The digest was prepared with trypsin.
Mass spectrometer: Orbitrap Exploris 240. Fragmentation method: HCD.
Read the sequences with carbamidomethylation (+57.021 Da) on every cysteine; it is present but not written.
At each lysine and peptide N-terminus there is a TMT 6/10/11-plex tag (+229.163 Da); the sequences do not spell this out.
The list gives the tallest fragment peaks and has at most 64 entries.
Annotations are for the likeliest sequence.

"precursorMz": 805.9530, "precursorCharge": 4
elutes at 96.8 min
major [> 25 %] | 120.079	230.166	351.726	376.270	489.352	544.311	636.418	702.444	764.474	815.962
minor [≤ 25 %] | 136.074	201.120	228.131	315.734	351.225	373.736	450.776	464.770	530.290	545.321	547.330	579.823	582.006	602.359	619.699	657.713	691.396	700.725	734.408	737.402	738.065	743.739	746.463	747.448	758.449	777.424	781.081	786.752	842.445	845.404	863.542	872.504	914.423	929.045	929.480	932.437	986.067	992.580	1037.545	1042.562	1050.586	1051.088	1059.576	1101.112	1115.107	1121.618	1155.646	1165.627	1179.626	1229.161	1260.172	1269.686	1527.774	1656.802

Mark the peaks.
imm(F)	120.079
IN internal	228.131
cleaved tag	230.166
b2(2+)	351.726
y1	376.270
b4(2+)	464.770
y2	489.352
b5(2+)	530.290
b8(3+)	544.311
b6(2+)	579.823
b9(3+)	582.006
b10(3+)	619.699
y3	636.418
b11(3+)	657.713
b12(3+)	700.725
b2	702.444
b13(3+)	743.739
y4-H2O	746.463
y4-NH3	747.448
b7(2+)	758.449
y4	764.474
b14(3+)	786.752
b8(2+)	815.962
y5	863.542
b9(2+)	872.504
b10(2+)	929.045
PEMVKD internal	929.480
b11(2+)	986.067
y6	992.580
b12(2+)	1050.586
b12(2+) iso1	1051.088
b5	1059.576
b13(2+)	1115.107
y7	1121.618
b14(2+)	1179.626
b15(2+)	1229.161
y17(2+)	1260.172

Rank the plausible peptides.
KDPEMVKDIINEEEVQFLK
Confidence in the match: 99%